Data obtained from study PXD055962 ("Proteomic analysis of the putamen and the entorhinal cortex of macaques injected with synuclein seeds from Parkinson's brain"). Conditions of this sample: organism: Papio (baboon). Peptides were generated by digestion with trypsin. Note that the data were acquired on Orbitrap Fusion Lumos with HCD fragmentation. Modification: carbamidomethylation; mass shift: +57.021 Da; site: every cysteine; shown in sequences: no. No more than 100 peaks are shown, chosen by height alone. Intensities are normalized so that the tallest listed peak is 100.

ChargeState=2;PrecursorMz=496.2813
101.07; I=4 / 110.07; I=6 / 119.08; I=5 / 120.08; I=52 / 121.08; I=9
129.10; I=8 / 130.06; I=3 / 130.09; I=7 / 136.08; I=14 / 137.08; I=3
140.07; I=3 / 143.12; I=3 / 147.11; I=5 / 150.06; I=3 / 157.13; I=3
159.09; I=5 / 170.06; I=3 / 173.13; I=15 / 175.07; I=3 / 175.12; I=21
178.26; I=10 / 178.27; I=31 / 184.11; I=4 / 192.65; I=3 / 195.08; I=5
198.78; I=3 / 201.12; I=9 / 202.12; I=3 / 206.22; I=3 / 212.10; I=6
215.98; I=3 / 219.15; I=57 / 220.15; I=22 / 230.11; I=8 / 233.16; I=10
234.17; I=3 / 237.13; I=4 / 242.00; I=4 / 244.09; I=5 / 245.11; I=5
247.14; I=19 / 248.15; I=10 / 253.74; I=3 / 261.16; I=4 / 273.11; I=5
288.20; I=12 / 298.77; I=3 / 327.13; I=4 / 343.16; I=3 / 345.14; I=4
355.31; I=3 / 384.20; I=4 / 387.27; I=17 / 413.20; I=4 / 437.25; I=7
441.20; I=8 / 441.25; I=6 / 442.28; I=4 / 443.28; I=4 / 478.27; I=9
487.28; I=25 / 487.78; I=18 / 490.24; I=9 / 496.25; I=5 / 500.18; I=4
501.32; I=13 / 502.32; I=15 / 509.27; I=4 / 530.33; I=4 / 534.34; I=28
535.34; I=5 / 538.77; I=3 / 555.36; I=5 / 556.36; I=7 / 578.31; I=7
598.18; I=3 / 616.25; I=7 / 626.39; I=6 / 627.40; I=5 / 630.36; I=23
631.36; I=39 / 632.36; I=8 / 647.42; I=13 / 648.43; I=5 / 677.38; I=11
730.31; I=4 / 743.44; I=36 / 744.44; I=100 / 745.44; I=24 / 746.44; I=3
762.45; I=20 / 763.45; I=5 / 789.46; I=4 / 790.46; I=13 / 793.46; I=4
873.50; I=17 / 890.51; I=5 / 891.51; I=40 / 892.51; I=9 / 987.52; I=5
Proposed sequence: QTDLFVLR [very high, 99%]
Theoretical neutral mass: 990.5498 Da
Explained intensity: 36%
Bonds covered: 6 of 7
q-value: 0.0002
Source protein: Integrin alpha FG-GAP repeat containing 1 (ITFG1, A0A096NI37)
Residues: 61-68
Precursor neutral mass: 990.548 Da
Order not fixed by the main ion series: Q1-T2
Labelled peaks: 101.07 a1, 120.08 imm(F), 121.08 imm(F) isotope, 175.12 y1, 202.12 a2, 212.10 b2-H2O, 230.11 b2, 288.20 y2, 327.13 b3-H2O, 345.14 b3, 387.27 y3, 441.20 b4-NH3, 487.28 precursor-H2O^2, 487.78 precursor-H2O^2 isotope, 534.34 y4, 535.34 y4 isotope, 647.42 y5, 648.43 y5 isotope, 744.44 y6-H2O, 745.44 y6-H2O isotope, 762.45 y6, 763.45 y6 isotope
Probably mixed in: VFLENVIR (2+, m/z 495.29): 247.14 b2, 501.32 y4, 630.36 y5, 743.44 y6, 890.51 y7